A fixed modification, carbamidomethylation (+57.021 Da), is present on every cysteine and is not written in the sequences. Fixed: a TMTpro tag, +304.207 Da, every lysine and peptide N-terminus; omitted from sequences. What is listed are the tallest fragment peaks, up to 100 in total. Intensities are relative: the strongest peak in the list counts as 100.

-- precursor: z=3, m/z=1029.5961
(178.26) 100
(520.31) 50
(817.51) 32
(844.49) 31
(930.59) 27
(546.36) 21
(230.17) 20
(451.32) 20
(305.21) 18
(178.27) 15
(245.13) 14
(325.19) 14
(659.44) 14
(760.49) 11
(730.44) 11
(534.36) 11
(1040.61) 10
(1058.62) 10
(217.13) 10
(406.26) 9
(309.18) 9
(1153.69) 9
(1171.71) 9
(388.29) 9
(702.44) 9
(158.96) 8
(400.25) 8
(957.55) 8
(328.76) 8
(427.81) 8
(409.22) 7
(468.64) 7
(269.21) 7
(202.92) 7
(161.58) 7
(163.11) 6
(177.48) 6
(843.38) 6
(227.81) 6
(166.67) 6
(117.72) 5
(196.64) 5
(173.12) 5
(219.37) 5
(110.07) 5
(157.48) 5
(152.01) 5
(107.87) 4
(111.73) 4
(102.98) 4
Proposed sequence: TNPLNITLPFSFIDYYKK
Probability: 0.90
Mods: only the fixed ones; Precursor error: -0.3 ppm; Matched intensity: 31%; Bond coverage: 7 of 17; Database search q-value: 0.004; Taxon: Mus musculus; Observed mass: 3085.766 Da; Order not shown by the fragments: P3-L4, I6-T7, P9-K17
Explained peaks:
ion	m/z
y1	451.32
b1	406.26
b2	520.31
b4	730.44
b5	844.49
b7	1058.62
b8	1171.71
b7-H2O	1040.61
b8-H2O	1153.69
a4	702.44
int(NPL)	325.19
tag ion	305.21

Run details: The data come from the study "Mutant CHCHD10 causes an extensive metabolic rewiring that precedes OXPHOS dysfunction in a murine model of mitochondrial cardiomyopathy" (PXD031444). Source species: Mus musculus. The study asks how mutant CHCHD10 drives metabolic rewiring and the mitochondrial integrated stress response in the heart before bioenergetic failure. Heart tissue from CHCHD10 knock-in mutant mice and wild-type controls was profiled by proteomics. Recorded for this sample: material: heart. Digestion enzyme: trypsin. The measurements used Orbitrap Fusion Lumos as the mass spectrometer and HCD for fragmentation.